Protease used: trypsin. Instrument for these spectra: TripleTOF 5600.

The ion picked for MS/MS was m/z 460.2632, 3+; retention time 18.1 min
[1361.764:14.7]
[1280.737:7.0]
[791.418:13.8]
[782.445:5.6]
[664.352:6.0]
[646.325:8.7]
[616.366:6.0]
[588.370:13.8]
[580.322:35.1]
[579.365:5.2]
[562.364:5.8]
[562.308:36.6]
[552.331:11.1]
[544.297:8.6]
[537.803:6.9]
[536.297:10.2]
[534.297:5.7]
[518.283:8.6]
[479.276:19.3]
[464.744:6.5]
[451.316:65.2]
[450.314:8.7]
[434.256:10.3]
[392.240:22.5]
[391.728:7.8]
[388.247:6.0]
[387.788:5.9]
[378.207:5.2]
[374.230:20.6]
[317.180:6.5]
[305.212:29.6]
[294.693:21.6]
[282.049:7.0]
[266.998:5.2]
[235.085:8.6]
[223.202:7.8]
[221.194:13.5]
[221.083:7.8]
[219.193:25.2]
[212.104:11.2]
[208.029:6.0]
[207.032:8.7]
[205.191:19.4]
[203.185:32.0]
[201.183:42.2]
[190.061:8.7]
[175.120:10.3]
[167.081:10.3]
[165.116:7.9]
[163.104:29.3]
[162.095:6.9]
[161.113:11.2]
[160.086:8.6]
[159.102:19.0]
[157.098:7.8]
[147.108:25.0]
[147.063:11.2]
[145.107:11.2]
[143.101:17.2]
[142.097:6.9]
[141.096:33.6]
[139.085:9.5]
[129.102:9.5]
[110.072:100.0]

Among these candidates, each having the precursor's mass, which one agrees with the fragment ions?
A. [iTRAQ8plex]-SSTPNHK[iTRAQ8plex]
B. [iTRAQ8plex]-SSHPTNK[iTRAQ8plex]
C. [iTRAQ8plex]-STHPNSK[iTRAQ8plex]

A, peptide [iTRAQ8plex]-SSTPNHK[iTRAQ8plex].

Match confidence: 0.90
Fragment annotation: y1 at 451.32 | y2 at 588.37 | y2 2+ at 294.69 | b1 at 392.24 | b2 at 479.28 | b3 at 580.32 | b5 at 791.42 | b6 2+ at 464.74 | y4-NH3 at 782.45 | y4-NH3 2+ at 391.73 | b3-H2O at 562.31 | a3 at 552.33 | imm. H at 110.07 | tag ion at 305.21